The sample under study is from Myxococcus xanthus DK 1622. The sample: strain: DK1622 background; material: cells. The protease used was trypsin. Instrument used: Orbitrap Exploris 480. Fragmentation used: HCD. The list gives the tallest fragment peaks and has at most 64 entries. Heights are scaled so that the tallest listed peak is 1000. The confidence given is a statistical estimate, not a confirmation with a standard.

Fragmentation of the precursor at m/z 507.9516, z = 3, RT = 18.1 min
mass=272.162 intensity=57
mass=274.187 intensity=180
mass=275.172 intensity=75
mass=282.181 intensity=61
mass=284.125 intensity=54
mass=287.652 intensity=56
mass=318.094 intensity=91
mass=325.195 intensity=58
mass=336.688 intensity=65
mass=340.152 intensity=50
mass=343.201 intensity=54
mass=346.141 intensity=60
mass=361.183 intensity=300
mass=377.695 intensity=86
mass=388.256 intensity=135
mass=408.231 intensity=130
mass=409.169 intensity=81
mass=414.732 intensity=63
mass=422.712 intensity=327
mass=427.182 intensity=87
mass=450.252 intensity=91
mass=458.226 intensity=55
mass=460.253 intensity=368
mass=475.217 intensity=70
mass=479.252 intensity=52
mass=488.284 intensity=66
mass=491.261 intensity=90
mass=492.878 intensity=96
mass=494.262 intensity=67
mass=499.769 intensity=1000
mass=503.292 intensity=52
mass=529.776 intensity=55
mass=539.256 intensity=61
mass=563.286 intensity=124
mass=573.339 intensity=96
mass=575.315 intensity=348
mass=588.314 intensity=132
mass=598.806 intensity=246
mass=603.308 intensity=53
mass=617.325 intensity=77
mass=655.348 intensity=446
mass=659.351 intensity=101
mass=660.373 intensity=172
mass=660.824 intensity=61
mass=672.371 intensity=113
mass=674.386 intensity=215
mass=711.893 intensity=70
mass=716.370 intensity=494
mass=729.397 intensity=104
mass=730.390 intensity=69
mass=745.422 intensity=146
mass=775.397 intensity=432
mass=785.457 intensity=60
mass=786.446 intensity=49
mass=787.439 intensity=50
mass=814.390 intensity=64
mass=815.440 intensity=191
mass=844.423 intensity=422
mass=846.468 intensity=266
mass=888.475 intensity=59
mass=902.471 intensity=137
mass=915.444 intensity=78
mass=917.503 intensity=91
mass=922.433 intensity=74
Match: VIIASGHGANVDIGAK
Reliability: 0.99
PTMs: none | Molecular formula: C66H112N20O21 | Precursor mass error: +1.2 ppm | Matched intensity: 13% | Backbone bonds with an ion: 8 of 15 | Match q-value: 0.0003 | Protein: histidine kinase (MXAN_3879, Q1D5L4) | Residues: 820-835 | Species: Myxococcus xanthus
Fragment assignments:
275.172  y3
388.256  y4
787.439  y8
491.261  y10^2
563.286  y12^2
598.806  y13^2
655.348  y14^2
711.893  y15^2
Another precursor seems to contribute: VATAVSELAR, 2+, precursor 508.79. Ions: b3 272.162, b4 343.201, y4 488.284, y5 575.315, y6 674.386, y7 745.422, y8 846.468, y9 917.503